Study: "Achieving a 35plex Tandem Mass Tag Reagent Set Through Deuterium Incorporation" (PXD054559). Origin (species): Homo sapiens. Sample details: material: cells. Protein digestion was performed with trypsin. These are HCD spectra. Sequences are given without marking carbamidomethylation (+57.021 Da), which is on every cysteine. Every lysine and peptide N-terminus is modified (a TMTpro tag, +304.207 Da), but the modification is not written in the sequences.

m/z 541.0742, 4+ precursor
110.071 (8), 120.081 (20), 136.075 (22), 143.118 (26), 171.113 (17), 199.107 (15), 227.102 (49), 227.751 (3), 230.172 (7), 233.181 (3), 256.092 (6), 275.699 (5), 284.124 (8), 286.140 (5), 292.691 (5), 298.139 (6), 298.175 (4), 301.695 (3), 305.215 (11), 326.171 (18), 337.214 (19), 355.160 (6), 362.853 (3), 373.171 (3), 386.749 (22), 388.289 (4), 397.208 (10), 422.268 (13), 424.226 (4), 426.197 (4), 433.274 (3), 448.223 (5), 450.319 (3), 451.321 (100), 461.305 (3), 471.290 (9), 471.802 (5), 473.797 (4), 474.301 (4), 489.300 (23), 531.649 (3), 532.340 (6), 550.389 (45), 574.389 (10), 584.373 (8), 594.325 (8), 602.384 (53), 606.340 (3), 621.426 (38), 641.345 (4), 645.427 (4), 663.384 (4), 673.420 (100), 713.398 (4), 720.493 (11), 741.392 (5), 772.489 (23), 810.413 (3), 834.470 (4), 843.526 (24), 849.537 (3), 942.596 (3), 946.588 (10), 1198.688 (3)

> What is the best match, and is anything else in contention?
PSLAVAVDSAPEVAVK [very strong, 99%]

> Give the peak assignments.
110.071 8 n/a
120.081 20 n/a
136.075 22 n/a
143.118 26 int AV-CO
171.113 17 int AV
199.107 15 int PE-CO
227.102 49 int PE
227.751 3 n/a
230.172 7 n/a
233.181 3 n/a
256.092 6 n/a
275.699 5 y(2)++
284.124 8 n/a
286.140 5 int AVD
292.691 5 n/a
298.139 6 int APE
298.175 4 n/a
301.695 3 n/a
305.215 11 whole tag
326.171 18 int PEV
337.214 19 n/a
355.160 6 n/a
362.853 3 n/a
373.171 3 int AVDS
386.749 22 n/a
388.289 4 n/a
397.208 10 int APEV
422.268 13 n/a
424.226 4 n/a
426.197 4 n/a
433.274 3 n/a
448.223 5 n/a
450.319 3 n/a
451.321 100 y(1)
461.305 3 a(2)
471.290 9 b(2)-H2O
471.802 5 n/a
473.797 4 y(6)++
474.301 4 y(6)++ 13C
489.300 23 b(2)
531.649 3 n/a
532.340 6 n/a
550.389 45 y(2)
574.389 10 a(3)
584.373 8 b(3)-H2O
594.325 8 n/a
602.384 53 b(3)
606.340 3 n/a
621.426 38 y(3)
641.345 4 n/a
645.427 4 a(4)
663.384 4 n/a
673.420 100 b(4)
713.398 4 n/a
720.493 11 y(4)
741.392 5 n/a
772.489 23 b(5)
810.413 3 n/a
834.470 4 n/a
843.526 24 b(6)
849.537 3 y(5)
942.596 3 b(7)
946.588 10 y(6)
1198.688 3 n/a

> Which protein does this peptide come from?
Pre-mRNA-processing factor 17 (CDC40, O60508), residues 48 to 63.

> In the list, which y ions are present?
y1, y2, y3, y4, y5 and y6.

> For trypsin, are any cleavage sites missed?
None were missed.